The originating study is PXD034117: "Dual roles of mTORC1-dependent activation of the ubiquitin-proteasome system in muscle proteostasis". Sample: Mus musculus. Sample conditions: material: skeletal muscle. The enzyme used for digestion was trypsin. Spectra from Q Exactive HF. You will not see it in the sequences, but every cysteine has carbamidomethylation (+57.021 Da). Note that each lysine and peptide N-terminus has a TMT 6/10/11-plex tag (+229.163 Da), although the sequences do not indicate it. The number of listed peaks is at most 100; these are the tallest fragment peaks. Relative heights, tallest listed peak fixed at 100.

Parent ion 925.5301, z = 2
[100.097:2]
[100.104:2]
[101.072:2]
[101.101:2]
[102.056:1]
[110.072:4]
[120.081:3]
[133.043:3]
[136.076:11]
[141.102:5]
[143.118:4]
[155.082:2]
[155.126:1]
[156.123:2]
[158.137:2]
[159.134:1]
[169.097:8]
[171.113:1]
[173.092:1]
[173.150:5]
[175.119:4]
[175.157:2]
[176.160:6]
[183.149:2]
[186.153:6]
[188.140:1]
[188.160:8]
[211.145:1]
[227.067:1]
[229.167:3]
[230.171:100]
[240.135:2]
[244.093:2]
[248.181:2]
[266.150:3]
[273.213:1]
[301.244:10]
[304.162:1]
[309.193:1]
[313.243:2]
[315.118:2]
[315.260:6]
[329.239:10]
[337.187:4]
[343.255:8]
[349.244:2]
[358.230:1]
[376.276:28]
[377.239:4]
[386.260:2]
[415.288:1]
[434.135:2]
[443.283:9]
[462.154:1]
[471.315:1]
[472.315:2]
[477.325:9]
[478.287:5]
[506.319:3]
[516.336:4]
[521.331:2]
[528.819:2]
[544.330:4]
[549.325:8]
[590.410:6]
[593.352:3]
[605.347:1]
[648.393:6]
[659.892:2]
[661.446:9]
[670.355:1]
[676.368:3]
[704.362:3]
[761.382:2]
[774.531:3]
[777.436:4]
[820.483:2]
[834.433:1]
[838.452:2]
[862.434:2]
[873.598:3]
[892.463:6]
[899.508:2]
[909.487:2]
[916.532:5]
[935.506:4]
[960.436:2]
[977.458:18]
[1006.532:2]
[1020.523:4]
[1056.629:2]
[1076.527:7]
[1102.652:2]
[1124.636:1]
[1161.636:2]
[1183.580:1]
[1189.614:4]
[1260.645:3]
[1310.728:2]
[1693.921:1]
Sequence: VNTCGTDVIALTK
Estimated confidence: 0.99
Modified residues: only the fixed ones
Molecular formula: C74[13C]8H142N18[15N]2O25S
Calculated monoisotopic mass: 1849.0385 Da
Error: +3.9 ppm
Bonds covered: 12 of 12
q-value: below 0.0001
Taxon: Mus musculus
Observed mass: 1849.046 Da
Matched peaks:
  133.043 imm. C(cam)
  230.171 whole tag
  301.244 a1
  329.239 b1
  376.276 y1
  415.288 a2
  434.135 internal CGTD
  443.283 b2
  477.325 y2
  516.336 a3
  544.330 b3
  590.410 y3
  661.446 y4
  676.368 a4
  704.362 b4
  761.382 b5
  774.531 y5
  834.433 a6
  862.434 b6
  873.598 y6
  916.532 parent-H2O++
  960.436 b7-NH3
  977.458 b7
  1076.527 b8
  1189.614 b9
  1260.645 b10